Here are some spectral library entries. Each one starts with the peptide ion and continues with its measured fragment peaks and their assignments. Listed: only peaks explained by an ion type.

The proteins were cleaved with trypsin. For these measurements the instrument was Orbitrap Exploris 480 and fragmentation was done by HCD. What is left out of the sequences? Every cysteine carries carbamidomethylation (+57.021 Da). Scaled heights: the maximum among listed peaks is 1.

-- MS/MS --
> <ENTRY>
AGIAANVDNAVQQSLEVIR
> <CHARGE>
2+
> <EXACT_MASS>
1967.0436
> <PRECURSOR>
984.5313
175.1189 (int. 0.279) (y1);
186.0877 (int. 0.063) (internal-AN);
242.1494 (int. 0.335) (b3);
256.1659 (int. 0.074) (internal-IAA);
257.1255 (int. 0.094) (internal-QQ);
285.1925 (int. 0.105) (a4);
288.2024 (int. 0.206) (y2);
313.1864 (int. 0.265) (b4);
384.2237 (int. 0.121) (b5);
387.2708 (int. 0.188) (y3);
481.2389 (int. 0.324) (b6-NH3);
498.2671 (int. 0.102) (b6);
516.3138 (int. 0.211) (y4);
580.3096 (int. 0.200) (b7-NH3);
597.3366 (int. 0.196) (b7);
629.3981 (int. 0.094) (y5);
716.4302 (int. 0.337) (y6);
844.4875 (int. 0.302) (y7);
880.4134 (int. 0.140) (b10-NH3);
897.4409 (int. 0.135) (b10);
955.5226 (int. 0.073) (y8-NH3);
972.5457 (int. 0.744) (y8);
979.4814 (int. 0.069) (b11-NH3);
1071.6144 (int. 0.498) (y9);
1142.6503 (int. 0.275) (y10);
1256.6967 (int. 0.322) (y11);
1354.6886 (int. 0.097) (y12-NH3);
1371.7217 (int. 1.000) (y12);
1470.7935 (int. 0.298) (y13);
1584.8296 (int. 0.369) (y14);
1655.8706 (int. 0.180) (y15)
Est. probability: 99%